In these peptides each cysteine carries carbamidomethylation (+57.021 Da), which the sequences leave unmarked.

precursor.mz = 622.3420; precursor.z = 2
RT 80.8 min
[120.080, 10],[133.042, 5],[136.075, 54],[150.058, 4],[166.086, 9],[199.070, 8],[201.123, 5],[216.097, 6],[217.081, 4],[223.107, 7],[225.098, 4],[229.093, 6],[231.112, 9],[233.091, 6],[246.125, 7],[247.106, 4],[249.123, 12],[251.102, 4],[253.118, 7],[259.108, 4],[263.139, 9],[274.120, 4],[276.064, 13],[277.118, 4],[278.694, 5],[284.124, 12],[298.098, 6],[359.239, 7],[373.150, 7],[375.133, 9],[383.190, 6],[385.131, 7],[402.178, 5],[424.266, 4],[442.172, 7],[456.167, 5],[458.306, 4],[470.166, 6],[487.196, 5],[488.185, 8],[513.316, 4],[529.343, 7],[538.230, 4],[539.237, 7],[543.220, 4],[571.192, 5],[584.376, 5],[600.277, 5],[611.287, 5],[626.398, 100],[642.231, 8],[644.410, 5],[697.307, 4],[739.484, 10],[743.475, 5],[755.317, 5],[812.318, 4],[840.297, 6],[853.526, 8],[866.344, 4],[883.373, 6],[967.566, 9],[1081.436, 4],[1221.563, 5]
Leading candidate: EFNNLPAVRAL (confidence 99%)
Mods: none | Bond coverage: 7 of 10 | Protein: Ras/Rap GTPase-activating protein SynGAP (SYNGAP1, Q96PV0) | Observed mass: 1242.669 Da | Residues the ladder does not order: E1-F2, R9-L11
Peak identities: [(120.080, "imm(F)"), (249.123, "a(2)"), (259.108, "b(2)-H2O"), (277.118, "b(2)"), (359.239, "y(3)"), (373.150, "b(3)-H2O"), (424.266, "internal PAVR"), (458.306, "y(4)"), (487.196, "b(4)-H2O"), (529.343, "y(5)"), (600.277, "b(5)-H2O"), (626.398, "y(6)"), (739.484, "y(7)"), (853.526, "y(8)"), (967.566, "y(9)")]

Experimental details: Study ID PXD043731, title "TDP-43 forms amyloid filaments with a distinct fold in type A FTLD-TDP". Species of origin: Homo sapiens. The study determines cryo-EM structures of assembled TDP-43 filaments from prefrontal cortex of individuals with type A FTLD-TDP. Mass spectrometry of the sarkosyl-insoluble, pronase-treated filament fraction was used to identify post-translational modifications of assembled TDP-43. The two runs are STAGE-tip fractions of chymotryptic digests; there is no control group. Cleaved with chymotrypsin. Tandem mass spectra were obtained on Orbitrap Eclipse by means of HCD fragmentation.